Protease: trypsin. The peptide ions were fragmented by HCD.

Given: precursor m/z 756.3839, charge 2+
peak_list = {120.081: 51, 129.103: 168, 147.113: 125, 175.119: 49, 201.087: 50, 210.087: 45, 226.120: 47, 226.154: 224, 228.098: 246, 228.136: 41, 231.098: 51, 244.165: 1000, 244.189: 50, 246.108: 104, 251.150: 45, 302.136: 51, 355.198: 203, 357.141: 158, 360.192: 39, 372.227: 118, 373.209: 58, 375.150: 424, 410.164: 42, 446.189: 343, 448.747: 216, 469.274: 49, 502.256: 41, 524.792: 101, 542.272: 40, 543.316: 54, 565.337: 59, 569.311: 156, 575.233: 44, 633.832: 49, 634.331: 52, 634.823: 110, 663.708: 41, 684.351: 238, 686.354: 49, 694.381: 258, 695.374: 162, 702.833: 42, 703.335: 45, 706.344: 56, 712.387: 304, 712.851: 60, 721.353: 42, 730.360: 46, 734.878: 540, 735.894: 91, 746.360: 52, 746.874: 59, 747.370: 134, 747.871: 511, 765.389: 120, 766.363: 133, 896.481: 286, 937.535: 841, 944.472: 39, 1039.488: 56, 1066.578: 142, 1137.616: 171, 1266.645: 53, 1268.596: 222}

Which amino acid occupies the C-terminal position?
That is lysine (K).

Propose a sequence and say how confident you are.
[Carbamyl]-TTEAEPKPLEEPK
Conf.: 99%

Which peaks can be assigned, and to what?
147.11 is y1, 244.17 is y2, 373.21 is y3, 502.26 is y4, 712.39 is y6, 937.54 is y8, 469.27 is y8++, 1066.58 is y9, 1137.62 is y10, 569.31 is y10++, 1266.65 is y11, 633.83 is y11++, 684.35 is y12++, 246.11 is b2, 375.15 is b3, 446.19 is b4, 575.23 is b5, 1268.60 is b11, 129.10 is y1-H2O, 226.15 is y2-H2O, 355.20 is y3-H2O, 694.38 is y6-H2O, 524.79 is y9-H2O++, 228.10 is b2-H2O, 357.14 is b3-H2O, 747.37 is p-H2O++, 747.87 is p-NH3++, 201.09 is EA internal, 231.10 is TE internal, 302.14 is TEA internal, 565.34 is PKPLE internal, 634.33 is y11++ 13C

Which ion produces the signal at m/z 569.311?
m/z 569.311 corresponds to y10++, i.e. the last 10 residues (AEPKPLEEPK), charge 2+.